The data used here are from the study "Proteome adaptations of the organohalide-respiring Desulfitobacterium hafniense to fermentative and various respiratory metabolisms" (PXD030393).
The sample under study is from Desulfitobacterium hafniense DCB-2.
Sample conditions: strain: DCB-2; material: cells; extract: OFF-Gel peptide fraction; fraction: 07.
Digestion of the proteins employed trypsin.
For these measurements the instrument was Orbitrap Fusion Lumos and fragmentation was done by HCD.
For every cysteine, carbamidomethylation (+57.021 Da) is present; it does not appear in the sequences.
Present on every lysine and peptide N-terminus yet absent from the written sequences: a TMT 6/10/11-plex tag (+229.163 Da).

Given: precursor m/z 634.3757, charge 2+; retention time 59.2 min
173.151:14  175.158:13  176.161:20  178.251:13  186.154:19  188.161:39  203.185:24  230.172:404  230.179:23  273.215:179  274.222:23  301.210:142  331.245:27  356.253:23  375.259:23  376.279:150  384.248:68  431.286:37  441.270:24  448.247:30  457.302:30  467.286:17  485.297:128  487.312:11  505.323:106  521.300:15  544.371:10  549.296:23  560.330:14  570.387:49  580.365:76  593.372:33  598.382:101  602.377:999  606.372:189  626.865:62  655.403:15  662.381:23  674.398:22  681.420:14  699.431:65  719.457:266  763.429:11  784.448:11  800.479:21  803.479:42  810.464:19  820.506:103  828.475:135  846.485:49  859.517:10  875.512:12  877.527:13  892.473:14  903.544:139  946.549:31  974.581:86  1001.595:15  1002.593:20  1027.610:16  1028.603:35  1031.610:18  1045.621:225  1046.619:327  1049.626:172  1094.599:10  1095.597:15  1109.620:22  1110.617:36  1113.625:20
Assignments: 376.279 (y(1) +K) | 505.323 (y(2) +E) | 606.372 (y(3) +T) | 719.457 (y(4) +I) | 820.506 (y(5) +T) | 301.210 (b(1) +A) | 448.247 (b(2) +M[Oxidation]) | 549.296 (b(3) +T) | 662.381 (b(4) +I) | 763.429 (b(5) +T) | 892.473 (b(6) +E) | 487.312 (y(2)-18) | 803.479 (y(5)-17) | 903.544 (y(6)-64) | 384.248 (b(2)-64) | 485.297 (b(3)-64) | 598.382 (b(4)-64) | 699.431 (b(5)-64) | 828.475 (b(6)-64) | 273.215 (a(1)) | 521.300 (a(3)) | 602.377 (parent-64(2+)) | 230.172 (tag ion)
Proposed peptides:
1. AM[Oxidation]TITEK, very strong, 99%
Modified residues: oxidation on M2
Error: +8.6 ppm
Backbone bonds with an ion: 6 of 6
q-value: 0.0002
Protein match: 3-isopropylmalate dehydratase large subunit (leuC, Q24XT4)
Order not shown by the fragments: none